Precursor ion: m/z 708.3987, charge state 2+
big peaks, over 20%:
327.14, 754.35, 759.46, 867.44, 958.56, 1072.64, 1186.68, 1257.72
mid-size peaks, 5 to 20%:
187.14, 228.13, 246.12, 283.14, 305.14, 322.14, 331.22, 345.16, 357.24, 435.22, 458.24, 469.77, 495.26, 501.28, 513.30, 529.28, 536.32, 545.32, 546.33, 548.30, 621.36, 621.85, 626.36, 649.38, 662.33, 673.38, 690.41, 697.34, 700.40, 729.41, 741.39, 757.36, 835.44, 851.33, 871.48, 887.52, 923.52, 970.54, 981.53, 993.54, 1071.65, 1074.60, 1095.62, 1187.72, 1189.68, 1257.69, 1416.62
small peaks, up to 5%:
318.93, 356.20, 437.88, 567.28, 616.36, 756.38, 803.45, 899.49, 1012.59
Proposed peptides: {"ASWIAQK[hydroxyisobutyryl]VDLAK": 0.80, "ASWIAQKVDLAK[hydroxyisobutyryl]": 0.10}
The peaks do not settle the modification site.
Protein's organism: Mus musculus
Interpreted peaks (best match): 327.14: b3-H2O, 345.16: b3, 458.24: b4, 501.28: a5, 513.30: int. AQK[hydroxyisobutyryl]V, 529.28: b5, 536.32: y9++, 545.32: y5, 759.46: y6, 871.48: b7, 887.52: y7, 958.56: y8, 970.54: b8, 1071.65: y9, 1257.72: y10

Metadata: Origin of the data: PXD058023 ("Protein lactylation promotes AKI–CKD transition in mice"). Sampled organism(s): Mus musculus. The sample: material: kidney. Proteins were proteolysed with trypsin. Acquisition was done on timsTOF Pro. Fragment peaks have been charge-reduced to 1+ wherever their charge could be determined.